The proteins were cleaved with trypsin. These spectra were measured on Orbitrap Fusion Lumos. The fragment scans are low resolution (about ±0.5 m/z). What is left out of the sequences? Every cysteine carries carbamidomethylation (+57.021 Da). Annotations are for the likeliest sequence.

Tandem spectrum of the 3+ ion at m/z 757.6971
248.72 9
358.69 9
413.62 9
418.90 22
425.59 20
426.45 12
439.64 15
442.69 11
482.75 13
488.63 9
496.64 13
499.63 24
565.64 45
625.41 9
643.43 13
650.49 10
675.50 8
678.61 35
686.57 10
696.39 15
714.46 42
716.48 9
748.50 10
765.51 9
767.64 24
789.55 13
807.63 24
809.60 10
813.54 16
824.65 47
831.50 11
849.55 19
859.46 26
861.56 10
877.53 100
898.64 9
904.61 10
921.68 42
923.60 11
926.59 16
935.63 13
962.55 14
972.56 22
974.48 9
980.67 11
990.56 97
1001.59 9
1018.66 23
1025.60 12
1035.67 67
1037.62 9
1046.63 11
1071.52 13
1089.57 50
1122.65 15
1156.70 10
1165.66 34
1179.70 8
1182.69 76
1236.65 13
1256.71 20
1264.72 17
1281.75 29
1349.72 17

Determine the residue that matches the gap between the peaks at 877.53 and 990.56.
It works out to 113.03, which fits leucine or isoleucine (L/I) (residue mass 113.08).

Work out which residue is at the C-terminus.
Lysine, symbol K.

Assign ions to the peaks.
248.72 -> b4(2+), 439.64 -> b7(2+), 565.64 -> y5, 625.41 -> b5-H2O, 643.43 -> b5, 678.61 -> y6, 696.39 -> b6-H2O, 714.46 -> b6, 807.63 -> y7, 859.46 -> b7-H2O, 877.53 -> b7, 904.61 -> y8-NH3, 921.68 -> y8, 962.55 -> a8, 972.56 -> b8-H2O, 990.56 -> b8, 1035.67 -> y9, 1071.52 -> y18(2+) or b9-H2O, 1089.57 -> b9, 1182.69 -> y10, 1236.65 -> b10, 1281.75 -> y11

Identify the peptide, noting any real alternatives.
ENHDM[Oxidation]AYIVFNNEIFGLTK [99%]

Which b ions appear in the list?
b4, b5, b6, b7, b8, b9 and b10.

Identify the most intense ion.
The ion at m/z 877.53 is b7, corresponding to the first 7 residues (ENHDMAY), charge 1+.

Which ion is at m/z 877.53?
That peak, m/z 877.53, is b7: the first 7 residues (ENHDMAY), charge 1+.

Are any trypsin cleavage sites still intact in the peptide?
None were missed.